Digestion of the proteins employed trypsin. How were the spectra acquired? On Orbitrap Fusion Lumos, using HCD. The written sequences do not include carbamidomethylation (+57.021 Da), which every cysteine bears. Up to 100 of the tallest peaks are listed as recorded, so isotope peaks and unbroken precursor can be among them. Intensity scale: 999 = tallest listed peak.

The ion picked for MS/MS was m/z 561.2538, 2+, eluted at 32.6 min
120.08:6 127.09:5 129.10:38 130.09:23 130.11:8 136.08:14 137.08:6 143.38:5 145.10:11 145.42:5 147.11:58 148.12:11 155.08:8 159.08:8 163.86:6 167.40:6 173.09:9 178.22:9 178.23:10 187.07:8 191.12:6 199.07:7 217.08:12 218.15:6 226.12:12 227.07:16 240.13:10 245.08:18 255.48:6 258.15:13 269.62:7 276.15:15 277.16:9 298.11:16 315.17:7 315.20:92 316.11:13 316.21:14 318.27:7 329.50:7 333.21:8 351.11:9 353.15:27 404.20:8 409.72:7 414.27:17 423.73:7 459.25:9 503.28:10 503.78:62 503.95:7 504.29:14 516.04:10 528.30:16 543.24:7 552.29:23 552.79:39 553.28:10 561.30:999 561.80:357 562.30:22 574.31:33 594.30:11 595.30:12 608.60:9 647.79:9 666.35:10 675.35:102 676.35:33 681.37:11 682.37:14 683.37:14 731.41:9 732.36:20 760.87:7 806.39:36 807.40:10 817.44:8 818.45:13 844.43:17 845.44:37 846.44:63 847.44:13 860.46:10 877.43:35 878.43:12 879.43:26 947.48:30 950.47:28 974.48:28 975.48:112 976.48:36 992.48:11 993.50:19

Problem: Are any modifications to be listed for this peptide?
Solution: No, there is none to report.

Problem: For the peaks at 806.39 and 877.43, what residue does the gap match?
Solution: The spacing comes out at 71.04. That corresponds to alanine (A), residue mass 71.04.

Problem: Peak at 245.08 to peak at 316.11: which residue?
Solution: Measured gap 71.03 versus residue mass 71.04: a match to alanine (A).

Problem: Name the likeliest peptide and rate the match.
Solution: EDAMTCVPAK (secure, 99%)

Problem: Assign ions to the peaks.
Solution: 147.11 [y1]; 218.15 [y2]; 315.20 [y3]; 414.27 [y4]; 574.31 [y5]; 675.35 [y6]; 806.39 [y7]; 877.43 [y8]; 245.08 [b2]; 316.11 [b3]; 129.10 [y1-H2O]; 130.09 [y1-NH3]; 227.07 [b2-H2O]; 298.11 [b3-H2O]; 217.08 [a2]; 130.11 [y1-H2O M+1]; 148.12 [y1 M+1]; 316.21 [y3 M+1]; 676.35 [y6 M+1]; 807.40 [y7 M+1]; 878.43 [y8 M+1]

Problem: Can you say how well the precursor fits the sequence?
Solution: The calculated m/z comes out at 561.2519, for an error of +3.4 ppm.

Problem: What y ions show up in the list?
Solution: y1, y2, y3, y4, y5, y6, y7 and y8.